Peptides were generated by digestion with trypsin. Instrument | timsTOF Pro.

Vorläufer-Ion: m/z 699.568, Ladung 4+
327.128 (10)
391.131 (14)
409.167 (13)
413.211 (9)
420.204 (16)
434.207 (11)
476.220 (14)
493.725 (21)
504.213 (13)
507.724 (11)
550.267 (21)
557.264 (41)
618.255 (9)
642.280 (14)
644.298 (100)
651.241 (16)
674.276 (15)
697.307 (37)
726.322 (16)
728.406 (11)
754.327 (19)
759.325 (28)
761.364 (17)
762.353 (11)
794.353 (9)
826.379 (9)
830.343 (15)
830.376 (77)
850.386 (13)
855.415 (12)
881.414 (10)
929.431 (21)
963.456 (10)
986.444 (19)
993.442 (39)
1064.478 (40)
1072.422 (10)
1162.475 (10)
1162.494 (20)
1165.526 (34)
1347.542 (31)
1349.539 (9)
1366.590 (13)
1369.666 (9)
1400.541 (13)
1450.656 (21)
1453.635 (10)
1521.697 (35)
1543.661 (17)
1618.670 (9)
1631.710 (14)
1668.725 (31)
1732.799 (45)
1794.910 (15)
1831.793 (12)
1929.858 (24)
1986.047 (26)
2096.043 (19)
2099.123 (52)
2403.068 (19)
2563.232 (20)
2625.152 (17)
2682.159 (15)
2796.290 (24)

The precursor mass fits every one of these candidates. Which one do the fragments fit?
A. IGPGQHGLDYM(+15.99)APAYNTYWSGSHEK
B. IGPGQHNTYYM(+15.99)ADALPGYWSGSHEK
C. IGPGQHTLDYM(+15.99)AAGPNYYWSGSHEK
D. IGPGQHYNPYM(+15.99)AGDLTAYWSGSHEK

Pick D, IGPGQHYNPYM(+15.99)AGDLTAYWSGSHEK.

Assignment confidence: 0.99
Peak labels:
- y3, 413.21
- b8^2+, 434.21
- y5, 557.26
- y6, 644.30
- internal PYM(+15.99)AGD, 651.24
- internal PGQHYN, 697.31
- b14^2+, 759.33
- y7, 830.38
- b8-NH3, 850.39
- y8, 993.44
- y9, 1064.48
- y10, 1165.53
- y13, 1450.66
- y14, 1521.70
- y15, 1668.73
- y16, 1831.79
- y23, 2625.15
- y24, 2682.16